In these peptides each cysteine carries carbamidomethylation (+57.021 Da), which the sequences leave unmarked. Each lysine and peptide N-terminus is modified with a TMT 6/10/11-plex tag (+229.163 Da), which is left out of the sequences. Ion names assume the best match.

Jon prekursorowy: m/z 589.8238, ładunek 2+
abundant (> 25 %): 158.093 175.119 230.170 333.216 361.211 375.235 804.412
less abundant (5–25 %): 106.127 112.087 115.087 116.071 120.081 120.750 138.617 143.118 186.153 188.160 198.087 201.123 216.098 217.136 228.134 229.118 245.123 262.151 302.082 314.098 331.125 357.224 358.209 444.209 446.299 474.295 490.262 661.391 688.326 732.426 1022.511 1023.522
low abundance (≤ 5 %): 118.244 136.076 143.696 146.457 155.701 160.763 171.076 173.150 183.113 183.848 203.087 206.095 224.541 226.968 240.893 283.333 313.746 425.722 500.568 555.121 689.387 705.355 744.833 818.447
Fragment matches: R-NH3 immonium at 112.09 | y1-NH3 at 158.09 | y1 at 175.12 | internal-LS-H2O at 183.11 | internal-NT-H2O at 198.09 | internal-LS at 201.12 | internal-NT at 216.10 | internal-IN at 228.13 | internal-DL at 229.12 | intact tag at 230.17 | y2-NH3 at 245.12 | y2 at 262.15 | internal-NTD at 331.13 | a1 at 333.22 | y3-H2O at 357.22 | y3-NH3 at 358.21 | b1 at 361.21 | y3 at 375.24 | internal-INTD at 444.21 | a2 at 446.30 | b2 at 474.30 | y4 at 490.26 | a4 at 661.39 | y6-NH3 at 688.33 | b4 at 689.39 | y6 at 705.36 | b5 at 804.41
Sequence: MINTDLSR (confidence 99%)
Modified residues: only the fixed ones
Elemental formula: C46[13C]4H88N13[15N]O16S
Calculated monoisotopic mass: 1177.6328 Da
Error: +0.2 ppm
Bonds covered: 6 of 7
From protein: Large ribosomal subunit protein uL4 (RPL4, P36578)
Location: 284-291
Order not shown by the fragments: N3-T4

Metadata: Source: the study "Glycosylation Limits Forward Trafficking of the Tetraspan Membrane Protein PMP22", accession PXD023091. Material from Homo sapiens was analysed. Conditions of this sample: strain: HEK293; material: cell lysate; treatment: anti-myc co-immunoprecipitation (PMP22 bait); extract: anti-myc immunoprecipitate; method: TMT 6-plex, MudPIT LC-MS/MS. Proteins were digested with trypsin. Ion dissociation was performed by HCD.